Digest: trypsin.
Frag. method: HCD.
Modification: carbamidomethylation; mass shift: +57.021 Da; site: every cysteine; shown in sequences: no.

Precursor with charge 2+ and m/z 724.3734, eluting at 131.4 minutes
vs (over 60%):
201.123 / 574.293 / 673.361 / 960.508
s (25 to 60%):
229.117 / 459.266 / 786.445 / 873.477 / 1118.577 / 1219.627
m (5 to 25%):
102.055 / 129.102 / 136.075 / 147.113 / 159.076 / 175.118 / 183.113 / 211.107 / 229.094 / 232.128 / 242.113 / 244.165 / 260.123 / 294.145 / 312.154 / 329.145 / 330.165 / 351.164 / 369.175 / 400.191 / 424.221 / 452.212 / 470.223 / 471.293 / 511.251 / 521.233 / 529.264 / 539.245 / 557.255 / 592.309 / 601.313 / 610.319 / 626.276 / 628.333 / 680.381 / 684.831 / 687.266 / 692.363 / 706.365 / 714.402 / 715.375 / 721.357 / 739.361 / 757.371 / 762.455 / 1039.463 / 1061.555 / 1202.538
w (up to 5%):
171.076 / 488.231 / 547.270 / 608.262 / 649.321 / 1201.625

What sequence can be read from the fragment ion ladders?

With a charge of 2+, the precursor at m/z 724.3734 amounts to 1446.732 Da as a neutral molecule.

y series read C-terminus first; origin at water plus a proton (19.018):
y1 175.118: +156.100 = R
y 459.266: +284.148 = possibly Q + R
y 574.293: +115.027 = maybe D
y 673.361: +99.068 = V
y 786.445: +113.084 = L/I
y 873.477: +87.032 = S
y 960.508: +87.031 = S
y 1061.555: +101.047 = T
y 1118.577: +57.022 = G
y 1219.627: +101.050 = T
Taking the last y ion from MH+ leaves 228.11 = possibly D + L/I, or E + V, or M + P

Reading the b ions from the N-terminus, with a proton (1.007) as the start:
b2 229.117: +228.110 = possibly D + L/I, or E + V, or M + P
b3 330.165: +101.048 = T
b5 488.231: +158.066 = possibly A + S, or G + T

So far the sequence reads [228.110 Da]TGTSSLV[115.027 Da][284.148 Da]R, with masses in place of the unread parts. L = Leu or Ile.

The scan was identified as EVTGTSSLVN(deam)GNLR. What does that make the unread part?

The gap of 228.110 is EV, calculated 228.111.
The gap of 115.027 is N(deam), calculated 115.027.
The gap of 284.148 is GNL, calculated 284.148.
Its calculated mass is 1446.731 Da, and the precursor gives 1446.732.

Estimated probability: 99%
Matched peaks: 574.293 = y5; 673.361 = y6; 201.123 = a2; 960.508 = y9; 873.477 = y8; 1219.627 = y12; 1118.577 = y11; 459.266 = y4; 229.117 = b2; 786.445 = y7; 470.223 = b5-H2O; 175.118 = y1; 1061.555 = y10; 312.154 = b3-H2O; 601.313 = y12-H2O^2; 211.107 = b2-H2O; 260.123 = internal TGT; 159.076 = internal TG; 610.319 = y12^2; 330.165 = b3; 369.175 = b4-H2O; 242.113 = internal TGT-H2O; 557.255 = b6-H2O; 102.055 = a1; 757.371 = b8-H2O; 488.231 = b5; 1201.625 = y12-H2O